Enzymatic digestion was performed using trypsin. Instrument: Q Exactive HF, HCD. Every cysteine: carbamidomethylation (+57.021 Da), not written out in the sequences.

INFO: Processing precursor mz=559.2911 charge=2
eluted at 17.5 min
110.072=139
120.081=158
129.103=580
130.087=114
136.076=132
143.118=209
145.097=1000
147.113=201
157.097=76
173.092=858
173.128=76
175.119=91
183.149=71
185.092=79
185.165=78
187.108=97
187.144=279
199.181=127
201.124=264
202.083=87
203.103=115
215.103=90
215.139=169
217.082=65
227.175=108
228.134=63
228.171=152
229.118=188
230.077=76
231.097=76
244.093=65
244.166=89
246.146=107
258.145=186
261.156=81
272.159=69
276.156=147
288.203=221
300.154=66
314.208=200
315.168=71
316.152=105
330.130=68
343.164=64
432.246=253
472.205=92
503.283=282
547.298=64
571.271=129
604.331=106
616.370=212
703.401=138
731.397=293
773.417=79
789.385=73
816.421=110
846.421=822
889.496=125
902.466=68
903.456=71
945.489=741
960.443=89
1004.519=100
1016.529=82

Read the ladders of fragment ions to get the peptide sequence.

The 2+ precursor at m/z 559.2911 corresponds to a neutral mass of 1116.568 Da.

Reading the y ions from the C-terminus, with water plus a proton (19.018) as the start:
y1 147.113: +128.095 = K
y2 276.156: +129.043 = E
y? 432.246: +156.090 = a gap, perhaps R, or G + V
y? 503.283: +71.037 = A
y? 616.370: +113.087 = L/I
y? 731.397: +115.027 = D
y? 846.421: +115.024 = D
y? 945.489: +99.068 = V
y? 1016.529: +71.040 = A
MH+ minus the last y ion: 101.05 = T

b series read N-terminus first; origin at a proton (1.007):
b2 173.092: +172.085 = a gap, perhaps A + T
b3 272.159: +99.067 = V

Partial sequence: TAVDDLA[156.090]EK. L = Leu or Ile.

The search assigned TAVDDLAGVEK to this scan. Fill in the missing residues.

- GV: calculated 156.090, observed 156.090
Its calculated mass is 1116.566 Da, and the precursor gives 1116.568.

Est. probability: 99%
Annotation: a2 at 145.097; b2 at 173.092; y8 at 846.421; y9 at 945.489; y1-H2O at 129.103; y7 at 731.397; y5 at 503.283; internal DL-CO at 201.124; y4 at 432.246; y6 at 616.370; y1 at 147.113; internal DL at 229.118; y2-H2O at 258.145; y2 at 276.156; y1-NH3 at 130.087; internal VD-CO at 187.108; internal VD at 215.103; a3 at 244.166; y10 at 1016.529; internal GV at 157.097; b3 at 272.159; internal VDD at 330.130; internal DLA at 300.154; internal AGV at 228.134